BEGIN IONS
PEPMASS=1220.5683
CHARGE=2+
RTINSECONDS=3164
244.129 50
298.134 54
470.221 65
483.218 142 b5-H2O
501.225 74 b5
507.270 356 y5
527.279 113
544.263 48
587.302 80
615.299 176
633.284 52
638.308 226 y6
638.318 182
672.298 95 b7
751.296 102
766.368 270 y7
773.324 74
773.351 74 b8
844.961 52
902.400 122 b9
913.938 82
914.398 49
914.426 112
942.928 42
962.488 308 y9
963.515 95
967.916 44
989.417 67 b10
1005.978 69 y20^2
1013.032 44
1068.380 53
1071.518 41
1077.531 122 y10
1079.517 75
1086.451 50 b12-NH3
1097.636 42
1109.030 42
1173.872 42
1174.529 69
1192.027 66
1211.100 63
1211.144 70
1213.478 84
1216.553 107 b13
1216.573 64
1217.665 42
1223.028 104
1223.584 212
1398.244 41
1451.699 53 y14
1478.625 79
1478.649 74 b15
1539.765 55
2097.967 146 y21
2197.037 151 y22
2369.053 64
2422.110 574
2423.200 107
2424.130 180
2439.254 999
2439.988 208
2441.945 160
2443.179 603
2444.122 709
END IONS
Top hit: DQVSAGNTESGGIFDPVQMGFAGR
Assignment confidence: very strong, 99%
Modified residues: none
Molecular formula: C103H158N30O37S
Calculated monoisotopic mass: 2439.1125 Da
Precursor error: +3.9 ppm
Explained intensity: 28%
Cleavages seen: 14 of 23
Observed mass: 2439.122 Da
Order taken from the database: D1-Q2, G6-N7, G11-I13, P16-V17, G20-R24

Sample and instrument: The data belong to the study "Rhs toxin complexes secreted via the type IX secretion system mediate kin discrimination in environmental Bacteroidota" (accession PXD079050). Species of origin: Chryseobacterium nematophagum. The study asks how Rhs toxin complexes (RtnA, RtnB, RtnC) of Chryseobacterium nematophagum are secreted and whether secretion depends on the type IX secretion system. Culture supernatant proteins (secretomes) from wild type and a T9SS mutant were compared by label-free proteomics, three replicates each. Experimental condition: material: culture supernatant (secreted proteins); time: overnight culture; extract: TCA precipitation. Digestion protease: trypsin. The mass spectrometer used for acquisition was timsTOF HT.